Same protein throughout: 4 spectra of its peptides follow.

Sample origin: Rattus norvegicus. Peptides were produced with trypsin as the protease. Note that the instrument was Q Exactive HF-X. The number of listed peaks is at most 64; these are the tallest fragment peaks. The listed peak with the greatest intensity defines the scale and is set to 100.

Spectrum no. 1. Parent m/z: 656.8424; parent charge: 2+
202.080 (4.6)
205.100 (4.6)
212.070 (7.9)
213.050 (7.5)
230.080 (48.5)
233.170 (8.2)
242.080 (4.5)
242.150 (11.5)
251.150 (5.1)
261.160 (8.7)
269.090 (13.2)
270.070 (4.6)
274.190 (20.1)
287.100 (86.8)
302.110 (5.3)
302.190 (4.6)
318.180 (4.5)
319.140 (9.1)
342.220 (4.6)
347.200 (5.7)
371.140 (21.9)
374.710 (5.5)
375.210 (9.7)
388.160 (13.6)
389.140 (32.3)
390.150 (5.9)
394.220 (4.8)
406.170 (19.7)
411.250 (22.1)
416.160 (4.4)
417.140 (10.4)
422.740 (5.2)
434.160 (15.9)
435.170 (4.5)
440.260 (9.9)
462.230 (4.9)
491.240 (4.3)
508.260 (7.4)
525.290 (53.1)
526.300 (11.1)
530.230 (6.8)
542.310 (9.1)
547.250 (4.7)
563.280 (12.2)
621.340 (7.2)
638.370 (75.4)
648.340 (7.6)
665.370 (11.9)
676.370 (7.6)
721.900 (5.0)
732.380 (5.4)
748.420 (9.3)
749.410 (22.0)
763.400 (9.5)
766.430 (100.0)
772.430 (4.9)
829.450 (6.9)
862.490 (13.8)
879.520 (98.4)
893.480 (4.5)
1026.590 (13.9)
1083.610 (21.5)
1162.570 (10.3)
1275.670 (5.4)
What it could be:
#1 DNGFLQLNHVR (prob. 99%)
Assigned peaks: 202.080 is a2; 205.100 is int. GF; 212.070 is b2-H2O; 213.050 is b2-NH3; 230.080 is b2; 242.150 is int. LQ; 261.160 is int. FL; 269.090 is b3-H2O; 270.070 is b3-NH3; 274.190 is y2; 287.100 is b3; 318.180 is int. GFL; 319.140 is int. NGF; 375.210 is y6-NH3++; 394.220 is y3-NH3; 411.250 is y3; 416.160 is b4-H2O; 417.140 is b4-NH3; 434.160 is b4; 440.260 is y7++; 508.260 is y4-NH3; 525.290 is y4; 530.230 is b5-NH3; 542.310 is y9++; 547.250 is b5; 621.340 is y5-NH3; 638.370 is y5; 648.340 is parent-NH3++; 749.410 is y6-NH3; 766.430 is y6; 862.490 is y7-NH3; 879.520 is y7; 1026.590 is y8; 1083.610 is y9

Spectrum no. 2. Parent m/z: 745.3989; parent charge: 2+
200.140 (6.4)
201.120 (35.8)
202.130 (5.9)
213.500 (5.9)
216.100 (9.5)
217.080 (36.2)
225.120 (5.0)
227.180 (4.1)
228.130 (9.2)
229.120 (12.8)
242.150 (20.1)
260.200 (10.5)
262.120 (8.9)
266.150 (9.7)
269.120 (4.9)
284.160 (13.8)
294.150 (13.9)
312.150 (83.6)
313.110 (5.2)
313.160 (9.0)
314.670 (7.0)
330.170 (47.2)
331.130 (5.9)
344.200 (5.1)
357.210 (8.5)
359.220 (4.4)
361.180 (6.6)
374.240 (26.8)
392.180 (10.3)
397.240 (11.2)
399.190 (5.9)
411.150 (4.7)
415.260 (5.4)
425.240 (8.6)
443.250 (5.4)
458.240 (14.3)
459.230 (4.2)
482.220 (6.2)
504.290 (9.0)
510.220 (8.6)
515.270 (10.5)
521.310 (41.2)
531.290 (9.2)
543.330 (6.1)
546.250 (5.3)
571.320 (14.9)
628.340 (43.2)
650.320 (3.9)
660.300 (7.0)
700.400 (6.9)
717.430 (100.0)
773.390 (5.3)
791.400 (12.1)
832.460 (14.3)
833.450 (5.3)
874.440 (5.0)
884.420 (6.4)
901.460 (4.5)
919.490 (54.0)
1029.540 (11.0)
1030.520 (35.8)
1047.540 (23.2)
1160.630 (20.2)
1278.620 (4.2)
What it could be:
#1 ESIIQSDPVFNLK (prob. 99%)
Assigned peaks: 216.100 is int. QS; 217.080 is b2; 242.150 is int. IQ; 260.200 is y2; 262.120 is int. FN; 312.150 is b3-H2O; 330.170 is b3; 344.200 is int. PVF; 357.210 is y3-NH3; 359.220 is y6++; 374.240 is y3; 399.190 is int. SDPV; 425.240 is b4-H2O; 443.250 is b4; 458.240 is int. PVFN; 504.290 is y4-NH3; 515.270 is y9-H2O++; 521.310 is y4; 571.320 is b5; 700.400 is y6-NH3; 717.430 is y6; 832.460 is y7; 919.490 is y8; 1029.540 is y9-H2O; 1030.520 is y9-NH3; 1047.540 is y9; 1160.630 is y10

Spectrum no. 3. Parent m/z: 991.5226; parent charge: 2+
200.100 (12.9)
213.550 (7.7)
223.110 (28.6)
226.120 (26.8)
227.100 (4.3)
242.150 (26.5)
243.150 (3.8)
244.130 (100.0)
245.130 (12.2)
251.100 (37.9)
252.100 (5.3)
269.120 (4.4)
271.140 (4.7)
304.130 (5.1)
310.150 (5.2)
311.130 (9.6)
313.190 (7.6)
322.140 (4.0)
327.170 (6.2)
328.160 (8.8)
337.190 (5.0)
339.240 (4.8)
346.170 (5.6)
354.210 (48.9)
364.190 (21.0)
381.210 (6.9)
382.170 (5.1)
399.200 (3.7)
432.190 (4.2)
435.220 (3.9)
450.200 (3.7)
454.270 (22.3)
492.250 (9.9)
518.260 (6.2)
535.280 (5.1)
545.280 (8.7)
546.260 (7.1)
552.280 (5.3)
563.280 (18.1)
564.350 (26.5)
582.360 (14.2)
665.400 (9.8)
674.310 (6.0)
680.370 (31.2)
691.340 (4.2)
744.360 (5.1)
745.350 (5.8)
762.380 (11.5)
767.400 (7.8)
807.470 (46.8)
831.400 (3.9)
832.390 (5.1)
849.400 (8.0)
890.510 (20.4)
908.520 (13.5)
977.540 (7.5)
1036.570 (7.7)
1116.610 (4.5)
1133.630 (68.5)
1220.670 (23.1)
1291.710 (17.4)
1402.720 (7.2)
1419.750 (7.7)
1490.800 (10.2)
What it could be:
#1 SYLQAQASPGATPQKPLPQ (prob. 99%)
Assigned peaks: 223.110 is a2; 226.120 is y2-H2O; 227.100 is y2-NH3; 242.150 is int. LQ; 244.130 is y2; 251.100 is b2; 271.140 is int. AQA; 328.160 is int. QAQ; 339.240 is int. KPL; 346.170 is b3-H2O; 364.190 is b3; 399.200 is int. QAQA; 454.270 is y4; 492.250 is b4; 545.280 is b5-H2O; 546.260 is b5-NH3; 552.280 is int. PGATPQ; 563.280 is b5; 564.350 is int. PQKPL; 582.360 is y5; 674.310 is b6-NH3; 691.340 is b6; 744.360 is b7-H2O; 745.350 is b7-NH3; 762.380 is b7; 807.470 is y7; 831.400 is b8-H2O; 832.390 is b8-NH3; 849.400 is b8; 890.510 is y8-H2O; 908.520 is y8; 1036.570 is y10; 1116.610 is y11-NH3; 1133.630 is y11; 1220.670 is y12; 1291.710 is y13; 1402.720 is y14-NH3; 1419.750 is y14; 1490.800 is y15

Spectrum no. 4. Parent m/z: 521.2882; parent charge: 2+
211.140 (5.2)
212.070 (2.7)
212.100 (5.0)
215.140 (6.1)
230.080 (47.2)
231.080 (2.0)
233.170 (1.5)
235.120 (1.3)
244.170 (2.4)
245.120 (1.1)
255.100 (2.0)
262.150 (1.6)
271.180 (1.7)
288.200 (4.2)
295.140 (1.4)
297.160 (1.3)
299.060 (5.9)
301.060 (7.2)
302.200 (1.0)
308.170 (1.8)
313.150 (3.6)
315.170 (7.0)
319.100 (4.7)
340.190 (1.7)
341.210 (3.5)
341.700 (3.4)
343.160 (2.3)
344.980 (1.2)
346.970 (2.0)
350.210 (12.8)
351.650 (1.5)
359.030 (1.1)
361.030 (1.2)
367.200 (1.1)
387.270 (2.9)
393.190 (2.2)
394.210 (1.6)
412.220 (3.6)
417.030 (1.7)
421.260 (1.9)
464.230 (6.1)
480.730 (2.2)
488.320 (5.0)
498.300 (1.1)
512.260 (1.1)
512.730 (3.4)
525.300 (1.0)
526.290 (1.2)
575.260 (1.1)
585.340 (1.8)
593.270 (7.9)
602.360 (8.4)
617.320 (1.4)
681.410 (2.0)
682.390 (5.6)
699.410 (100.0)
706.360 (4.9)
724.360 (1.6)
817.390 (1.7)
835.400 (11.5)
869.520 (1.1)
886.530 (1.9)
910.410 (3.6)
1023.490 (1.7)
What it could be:
#1 DGGLPNTVLR (prob. 99%)
Assigned peaks: 212.070 is b3-H2O; 212.100 is int. PN; 230.080 is b3; 271.180 is y2-NH3; 288.200 is y2; 295.140 is int. PNT-H2O; 313.150 is int. PNT; 341.210 is y6-H2O++; 341.700 is y6-NH3++; 343.160 is b4; 350.210 is y6++; 387.270 is y3; 412.220 is int. PNTV; 488.320 is y4; 525.300 is int. PNTVL; 585.340 is y5-NH3; 602.360 is y5; 681.410 is y6-H2O; 682.390 is y6-NH3; 699.410 is y6; 869.520 is y8

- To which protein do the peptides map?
  Peroxisomal acyl-coenzyme A oxidase 2 (Acox2, P97562).

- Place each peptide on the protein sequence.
  DGGLPNTVLR (41-50), ESIIQSDPVFNLK (54-66), DNGFLQLNHVR (251-261), SYLQAQASPGATPQKPLPQ (454-472).

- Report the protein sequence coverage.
  8% (53 of 681 residues).